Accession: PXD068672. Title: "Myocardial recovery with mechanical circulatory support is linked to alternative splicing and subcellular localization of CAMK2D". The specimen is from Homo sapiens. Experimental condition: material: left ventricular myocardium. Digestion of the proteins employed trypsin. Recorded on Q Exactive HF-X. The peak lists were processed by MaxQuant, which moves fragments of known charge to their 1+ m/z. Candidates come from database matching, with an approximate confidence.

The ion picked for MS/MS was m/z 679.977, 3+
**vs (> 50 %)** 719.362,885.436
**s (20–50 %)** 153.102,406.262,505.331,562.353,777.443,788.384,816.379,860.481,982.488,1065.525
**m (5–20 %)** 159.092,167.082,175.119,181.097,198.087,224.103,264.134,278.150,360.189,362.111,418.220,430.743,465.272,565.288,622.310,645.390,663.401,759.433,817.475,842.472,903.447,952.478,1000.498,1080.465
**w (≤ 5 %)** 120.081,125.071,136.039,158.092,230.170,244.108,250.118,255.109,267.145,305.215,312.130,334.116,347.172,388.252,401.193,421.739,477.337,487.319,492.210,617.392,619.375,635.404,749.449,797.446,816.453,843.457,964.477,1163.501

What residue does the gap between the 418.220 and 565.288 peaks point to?
With a residue mass of 147.068, phenylalanine (F) matches the gap of 147.068.

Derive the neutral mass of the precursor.
2036.909 Da, i.e. (m/z − 1.00728) × 3.

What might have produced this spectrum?
[TMTpro]-TVGTNT[Phospho]PPS[Phospho]PGFGWR
How sure: firm, 99%
Alternatives: none found

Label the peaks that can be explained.
ion	m/z
imm. F	120.081
y1-17	158.092
imm. W	159.092
y1	175.119
int GW	244.108
whole tag	305.215
y6^2	360.189
int PPS[Phospho]	362.111
y3-17	401.193
b1	406.262
y3	418.220
a2	477.337
b2-18	487.319
y8^2	492.210
b2	505.331
b3	562.353
y4	565.288
y5	622.310
a4	635.404
b4-18	645.390
b4	663.401
y6	719.362
a5	749.449
b5-18	759.433
b5	777.443
y7-98	788.384
b6-98	860.481
y8-98	885.436
y9-98	982.488
y9	1080.465
y10-98	1163.501